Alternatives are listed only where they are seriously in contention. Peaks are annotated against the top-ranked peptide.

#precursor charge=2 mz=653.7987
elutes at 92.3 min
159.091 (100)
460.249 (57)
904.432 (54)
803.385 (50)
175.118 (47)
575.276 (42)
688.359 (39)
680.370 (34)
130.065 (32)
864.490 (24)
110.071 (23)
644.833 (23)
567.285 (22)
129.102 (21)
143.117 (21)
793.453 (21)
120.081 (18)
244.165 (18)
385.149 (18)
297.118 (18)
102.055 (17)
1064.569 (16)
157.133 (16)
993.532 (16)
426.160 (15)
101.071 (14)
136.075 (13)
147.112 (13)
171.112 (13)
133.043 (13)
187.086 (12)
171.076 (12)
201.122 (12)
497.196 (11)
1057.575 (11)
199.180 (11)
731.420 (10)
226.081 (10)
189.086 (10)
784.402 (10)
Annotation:
175.12 y1
460.25 y4
575.28 y5
688.36 y6
803.39 y7
904.43 y8
385.15 b3-H2O
102.06 a1
189.09 a2
143.12 internal-GI-CO
171.11 internal-GI
159.09 immonium W
Shortlist:
- ESWTDIDGIDR [confident, 99%]
Calculated monoisotopic mass: 1305.5837 Da | Backbone bonds with an ion: 6 of 10 | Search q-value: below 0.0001 | Protein match: Arachidonate 12-lipoxygenase, 12R-type-like (LOC115592157, A0A671WZH0) | Residues: 202-212 | Taxon: Sparus aurata | Measured neutral mass: 1305.583 Da | Order taken from the database: E1-W3, G8-D10
Looks chimeric with: QNAEAILTSGFR/2 at m/z 653.84, with y5 567.29, y6 680.37, y7 793.45, y8 864.49, y9 993.53, y10 1064.57

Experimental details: The sample was obtained from Sparus aurata. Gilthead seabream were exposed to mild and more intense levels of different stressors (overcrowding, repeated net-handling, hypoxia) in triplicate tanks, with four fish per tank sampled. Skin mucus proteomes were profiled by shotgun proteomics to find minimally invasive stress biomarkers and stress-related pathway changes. Sample conditions: material: skin mucus; treatment: repeated net-handling. Protein cleavage by trypsin. Data acquired on Q Exactive.